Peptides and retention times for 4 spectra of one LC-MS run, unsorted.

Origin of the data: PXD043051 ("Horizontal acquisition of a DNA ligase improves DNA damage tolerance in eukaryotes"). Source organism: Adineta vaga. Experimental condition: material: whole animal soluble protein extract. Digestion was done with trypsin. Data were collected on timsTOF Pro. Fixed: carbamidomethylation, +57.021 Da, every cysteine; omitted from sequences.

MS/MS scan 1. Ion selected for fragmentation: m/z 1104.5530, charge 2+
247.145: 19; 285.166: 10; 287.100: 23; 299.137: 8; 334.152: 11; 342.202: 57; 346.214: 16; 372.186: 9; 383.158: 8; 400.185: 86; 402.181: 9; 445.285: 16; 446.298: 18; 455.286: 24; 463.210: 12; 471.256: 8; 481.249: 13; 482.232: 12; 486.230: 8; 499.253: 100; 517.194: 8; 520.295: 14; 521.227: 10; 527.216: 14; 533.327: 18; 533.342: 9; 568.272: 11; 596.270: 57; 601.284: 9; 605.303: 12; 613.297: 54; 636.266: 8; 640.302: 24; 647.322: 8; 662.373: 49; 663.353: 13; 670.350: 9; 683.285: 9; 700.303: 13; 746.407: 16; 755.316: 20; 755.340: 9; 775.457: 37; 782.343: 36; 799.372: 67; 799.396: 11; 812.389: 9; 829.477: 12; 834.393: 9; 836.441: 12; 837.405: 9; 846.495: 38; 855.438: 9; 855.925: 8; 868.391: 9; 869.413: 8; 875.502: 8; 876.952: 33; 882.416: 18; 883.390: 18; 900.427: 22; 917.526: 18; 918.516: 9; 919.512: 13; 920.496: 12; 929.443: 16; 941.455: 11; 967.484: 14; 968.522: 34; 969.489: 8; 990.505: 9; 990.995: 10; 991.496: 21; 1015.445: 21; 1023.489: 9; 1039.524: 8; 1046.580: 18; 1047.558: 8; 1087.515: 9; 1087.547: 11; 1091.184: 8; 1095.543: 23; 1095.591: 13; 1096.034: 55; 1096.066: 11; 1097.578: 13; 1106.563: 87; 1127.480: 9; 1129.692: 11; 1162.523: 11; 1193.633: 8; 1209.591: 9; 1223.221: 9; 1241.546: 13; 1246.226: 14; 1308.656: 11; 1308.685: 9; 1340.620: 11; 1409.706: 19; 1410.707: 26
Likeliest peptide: NDGLVNWTDFEAAIESIVSK
Certainty: confident, 99%
Assigned peaks: b3 = 287.10, a4 = 372.19, b4-NH3 = 383.16, b4 = 400.19, internal NWT = 402.18, y4 = 446.30, a5 = 471.26, b5-H2O = 481.25, b5-NH3 = 482.23, b5 = 499.25, y5 = 533.33, b6-NH3 = 596.27, b6 = 613.30, y6 = 662.37, y7 = 775.46, b7-NH3 = 782.34, b7 = 799.37, y8-NH3 = 829.48, y8 = 846.50, y15 2+ = 855.44, b8-H2O = 882.42, b8-NH3 = 883.39, b8 = 900.43, y9 = 917.53, b9 = 1015.45, y10 = 1046.58, p-H2O 2+ = 1095.54, p-NH3 2+ = 1096.03, b10 = 1162.52, y11 = 1193.63, y12 = 1308.66, y13 = 1409.71, y13 M+1 = 1410.71
Recorded at 100.2 min

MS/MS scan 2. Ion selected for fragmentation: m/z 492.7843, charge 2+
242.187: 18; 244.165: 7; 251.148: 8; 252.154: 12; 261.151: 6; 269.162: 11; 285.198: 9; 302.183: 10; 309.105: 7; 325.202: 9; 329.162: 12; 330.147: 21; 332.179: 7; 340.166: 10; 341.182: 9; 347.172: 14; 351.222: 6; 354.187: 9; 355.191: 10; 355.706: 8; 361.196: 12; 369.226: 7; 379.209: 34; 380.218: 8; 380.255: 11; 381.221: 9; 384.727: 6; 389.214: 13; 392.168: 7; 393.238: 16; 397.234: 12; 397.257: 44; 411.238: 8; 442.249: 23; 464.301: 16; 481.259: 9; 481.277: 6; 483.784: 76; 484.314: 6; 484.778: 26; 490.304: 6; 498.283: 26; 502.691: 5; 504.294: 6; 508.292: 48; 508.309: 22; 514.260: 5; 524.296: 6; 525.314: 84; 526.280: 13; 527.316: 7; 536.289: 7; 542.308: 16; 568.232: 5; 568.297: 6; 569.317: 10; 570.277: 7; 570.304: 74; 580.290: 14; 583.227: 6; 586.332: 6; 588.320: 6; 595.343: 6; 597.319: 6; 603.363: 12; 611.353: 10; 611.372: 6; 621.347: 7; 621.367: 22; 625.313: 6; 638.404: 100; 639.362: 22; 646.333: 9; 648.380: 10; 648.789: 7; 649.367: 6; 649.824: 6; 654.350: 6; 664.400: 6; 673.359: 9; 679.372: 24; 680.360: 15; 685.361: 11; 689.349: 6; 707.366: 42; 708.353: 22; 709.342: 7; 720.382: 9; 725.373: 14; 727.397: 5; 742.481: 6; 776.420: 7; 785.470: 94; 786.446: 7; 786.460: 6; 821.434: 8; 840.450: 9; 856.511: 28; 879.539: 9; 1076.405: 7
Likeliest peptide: QAFLQHLK
Certainty: confident, 99%
Assigned peaks: y2-H2O = 242.19, b3-H2O = 329.16, b3-NH3 = 330.15, b3 = 347.17, b6-H2O 2+ = 354.19, internal LQH = 379.21, y6-NH3 2+ = 384.73, y6 2+ = 393.24, y3 = 397.26, b4-H2O = 442.25, p-H2O 2+ = 483.78, y4-NH3 = 508.29, y4 = 525.31, internal FLQH = 526.28, b5-H2O = 570.30, b5 = 588.32, y5-NH3 = 621.37, y5 = 638.40, b6-H2O = 707.37, b6-NH3 = 708.35, b6 = 725.37, y6 = 785.47, b7-NH3 = 821.43, y7 = 856.51
Recorded at 42.0 min

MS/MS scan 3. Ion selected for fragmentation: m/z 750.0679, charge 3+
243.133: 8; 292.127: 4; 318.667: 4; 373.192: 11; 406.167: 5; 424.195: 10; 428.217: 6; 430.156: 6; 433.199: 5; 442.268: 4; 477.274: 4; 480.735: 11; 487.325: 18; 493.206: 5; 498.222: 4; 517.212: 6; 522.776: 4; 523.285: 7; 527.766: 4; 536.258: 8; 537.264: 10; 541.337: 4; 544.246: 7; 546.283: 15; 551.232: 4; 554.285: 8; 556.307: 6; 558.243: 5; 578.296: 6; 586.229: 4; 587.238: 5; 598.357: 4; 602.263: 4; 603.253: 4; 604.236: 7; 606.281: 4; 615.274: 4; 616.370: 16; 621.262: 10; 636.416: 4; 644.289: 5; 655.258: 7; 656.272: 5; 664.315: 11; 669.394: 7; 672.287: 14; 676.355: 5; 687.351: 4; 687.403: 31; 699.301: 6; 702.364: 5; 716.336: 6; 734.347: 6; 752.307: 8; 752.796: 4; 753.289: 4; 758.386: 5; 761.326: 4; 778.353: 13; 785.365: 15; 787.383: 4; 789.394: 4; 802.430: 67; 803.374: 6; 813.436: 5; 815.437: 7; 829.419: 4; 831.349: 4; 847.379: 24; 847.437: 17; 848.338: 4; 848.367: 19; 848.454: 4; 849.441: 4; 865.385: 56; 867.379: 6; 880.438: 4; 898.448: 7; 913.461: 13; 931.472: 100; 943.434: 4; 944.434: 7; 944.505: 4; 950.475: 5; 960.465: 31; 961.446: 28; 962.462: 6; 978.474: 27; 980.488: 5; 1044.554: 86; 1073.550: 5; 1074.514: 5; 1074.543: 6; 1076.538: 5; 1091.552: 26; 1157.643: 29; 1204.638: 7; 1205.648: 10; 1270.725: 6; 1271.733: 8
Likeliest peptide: LMQYQNSILIIEDAENIIK
Certainty: confident, 99%
Assigned peaks: internal IE = 243.13, internal QY = 292.13, b3 = 373.19, internal AENI = 428.22, internal DAEN = 430.16, y4 = 487.33, internal YQNS = 493.21, y9 2+ = 522.78, b4 = 536.26, internal MQYQ = 551.23, y5-H2O = 598.36, y5 = 616.37, b5 = 664.32, y6-H2O = 669.39, y6 = 687.40, b6-NH3 = 761.33, b6 = 778.35, y7 = 802.43, b7-H2O = 847.38, b7-NH3 = 848.37, y15-NH3 2+ = 848.45, b7 = 865.39, y8-H2O = 913.46, y8 = 931.47, a8 = 950.48, b8-H2O = 960.47, b8-NH3 = 961.45, b8 = 978.47, y9 = 1044.55, b9-H2O = 1073.55, b9-NH3 = 1074.54, b9 = 1091.55, y10 = 1157.64, b10 = 1204.64, b10 M+1 = 1205.65, y11 = 1270.73, y11 M+1 = 1271.73
Recorded at 94.3 min

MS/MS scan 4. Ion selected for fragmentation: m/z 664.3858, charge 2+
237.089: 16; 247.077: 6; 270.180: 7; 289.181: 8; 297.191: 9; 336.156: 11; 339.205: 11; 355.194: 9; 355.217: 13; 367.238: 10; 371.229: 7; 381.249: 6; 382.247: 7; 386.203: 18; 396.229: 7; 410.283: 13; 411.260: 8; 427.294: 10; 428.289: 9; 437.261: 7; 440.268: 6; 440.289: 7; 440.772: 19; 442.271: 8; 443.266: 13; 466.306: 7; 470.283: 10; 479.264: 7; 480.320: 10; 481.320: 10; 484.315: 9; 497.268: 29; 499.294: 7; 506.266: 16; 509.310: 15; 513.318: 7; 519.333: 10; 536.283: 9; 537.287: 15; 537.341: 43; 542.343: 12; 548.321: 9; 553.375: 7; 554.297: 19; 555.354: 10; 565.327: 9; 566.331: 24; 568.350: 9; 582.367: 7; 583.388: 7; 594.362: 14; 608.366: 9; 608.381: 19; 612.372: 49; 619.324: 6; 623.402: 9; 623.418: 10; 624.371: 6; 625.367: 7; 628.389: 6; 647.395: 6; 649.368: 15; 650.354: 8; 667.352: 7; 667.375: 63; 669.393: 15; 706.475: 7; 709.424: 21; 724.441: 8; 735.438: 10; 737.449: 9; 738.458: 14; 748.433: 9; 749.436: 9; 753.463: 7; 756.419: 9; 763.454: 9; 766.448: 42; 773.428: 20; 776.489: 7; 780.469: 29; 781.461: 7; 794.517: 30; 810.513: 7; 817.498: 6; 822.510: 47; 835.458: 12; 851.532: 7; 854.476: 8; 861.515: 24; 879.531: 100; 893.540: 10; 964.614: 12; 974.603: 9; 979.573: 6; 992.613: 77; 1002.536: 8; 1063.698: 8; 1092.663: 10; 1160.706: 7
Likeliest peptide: VLITGAGPIGLVSM
Certainty: confident, 99%
Assigned peaks: y2 = 237.09, internal GLV = 270.18, y3 = 336.16, internal AGPI = 339.21, internal PIGL = 381.25, b4 = 427.29, b5-H2O = 466.31, internal PIGLV = 480.32, b5 = 484.32, y5 = 506.27, b6-H2O = 537.34, b6 = 555.35, b7-H2O = 594.36, b7 = 612.37, b8 = 709.42, y8 = 773.43, a9 = 794.52, b9 = 822.51, a10 = 851.53, b10-H2O = 861.52, b10 = 879.53, b11-H2O = 974.60, b11 = 992.61, y11 = 1002.54, b13-H2O = 1160.71
Recorded at 90.0 min